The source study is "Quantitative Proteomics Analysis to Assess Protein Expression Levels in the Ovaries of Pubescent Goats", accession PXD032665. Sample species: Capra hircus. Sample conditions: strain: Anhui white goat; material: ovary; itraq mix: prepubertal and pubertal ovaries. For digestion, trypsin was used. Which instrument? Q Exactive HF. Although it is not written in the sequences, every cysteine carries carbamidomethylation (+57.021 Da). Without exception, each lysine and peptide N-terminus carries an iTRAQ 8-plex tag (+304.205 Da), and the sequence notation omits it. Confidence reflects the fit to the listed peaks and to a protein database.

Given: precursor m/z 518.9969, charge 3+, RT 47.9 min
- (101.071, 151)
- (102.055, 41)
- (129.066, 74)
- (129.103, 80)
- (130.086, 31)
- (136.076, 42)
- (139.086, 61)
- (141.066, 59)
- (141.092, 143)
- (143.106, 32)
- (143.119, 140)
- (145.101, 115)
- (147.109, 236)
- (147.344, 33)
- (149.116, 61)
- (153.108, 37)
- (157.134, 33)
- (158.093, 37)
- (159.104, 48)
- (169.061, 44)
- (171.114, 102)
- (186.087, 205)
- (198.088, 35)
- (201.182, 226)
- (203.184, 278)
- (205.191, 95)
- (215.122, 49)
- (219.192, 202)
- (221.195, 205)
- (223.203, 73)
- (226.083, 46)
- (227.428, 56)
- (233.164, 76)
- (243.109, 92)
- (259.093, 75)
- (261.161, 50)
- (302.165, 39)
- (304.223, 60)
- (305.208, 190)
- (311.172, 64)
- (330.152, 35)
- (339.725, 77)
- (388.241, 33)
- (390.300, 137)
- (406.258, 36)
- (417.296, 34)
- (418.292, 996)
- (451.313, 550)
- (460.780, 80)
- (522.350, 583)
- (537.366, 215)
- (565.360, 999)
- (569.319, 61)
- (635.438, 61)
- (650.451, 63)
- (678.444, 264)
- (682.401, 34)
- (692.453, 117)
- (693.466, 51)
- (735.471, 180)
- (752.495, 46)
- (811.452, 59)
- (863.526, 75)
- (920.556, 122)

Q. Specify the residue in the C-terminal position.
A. Lysine [K].

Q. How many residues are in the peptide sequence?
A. Length: 9 residues.

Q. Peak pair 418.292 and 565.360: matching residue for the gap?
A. Taking the difference yields 147.068, in agreement with phenylalanine (F), residue mass 147.068.

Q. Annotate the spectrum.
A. 451.313: y1 +K, 522.350: y2 +A, 635.438: y3 +L, 692.453: y4 +G, 418.292: b1 +L, 565.360: b2 +F, 678.444: b3 +L, 735.471: b4 +G, 863.526: b5 +Q, 920.556: b6 +G, 390.300: a1, 537.366: a2, 650.451: a3, 158.093: internal GQ-CO, 186.087: internal GQ, 243.109: internal GQG, 101.071: immonium Q, 305.208: whole tag

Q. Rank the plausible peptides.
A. LFLGQGLAK [high, 99%]

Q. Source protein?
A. Ras GTPase-activating protein 4B (LOC102184306, A0A452G8W3), residues 312 to 320; number of other genes with the same peptide: 1.

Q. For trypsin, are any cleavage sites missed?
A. Zero missed sites.

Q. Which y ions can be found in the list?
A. y1, y2, y3 and y4.

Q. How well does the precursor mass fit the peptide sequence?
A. We calculate m/z 518.9991, so the error is -4.2 ppm.